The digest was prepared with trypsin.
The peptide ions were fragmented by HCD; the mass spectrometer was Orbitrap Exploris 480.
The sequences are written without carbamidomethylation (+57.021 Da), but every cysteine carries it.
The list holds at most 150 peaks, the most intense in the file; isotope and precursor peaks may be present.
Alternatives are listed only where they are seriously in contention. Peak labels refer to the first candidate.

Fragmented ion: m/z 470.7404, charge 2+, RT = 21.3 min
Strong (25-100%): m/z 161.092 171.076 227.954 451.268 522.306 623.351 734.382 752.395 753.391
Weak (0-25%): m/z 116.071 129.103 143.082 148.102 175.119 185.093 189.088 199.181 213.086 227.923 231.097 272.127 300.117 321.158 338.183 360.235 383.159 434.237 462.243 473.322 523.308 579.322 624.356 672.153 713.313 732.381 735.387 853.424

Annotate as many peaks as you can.
y1 +R 175.119; y2 +Y 338.183; y3 +L 451.268; y4 +A 522.306; y5 +T 623.351; y6 +E 752.395; b2 +ST 189.088; y2-NH3 321.158; y3-NH3 434.237; y6-H2O 734.382; b2-H2O 171.076; b3-H2O 300.117; a2 161.092; internal TE-H2O 213.086; internal TE 231.097; y4 M+1 523.308; y5 M+1 624.356; y6-H2O M+1 735.387

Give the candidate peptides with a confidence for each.
STETALYR, 0.99

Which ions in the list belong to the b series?
b2.

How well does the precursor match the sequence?
Theoretical m/z = 470.7404, thus error = +0.1 ppm.

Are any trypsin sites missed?
None.

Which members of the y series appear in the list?
y1, y2, y3, y4, y5 and y6.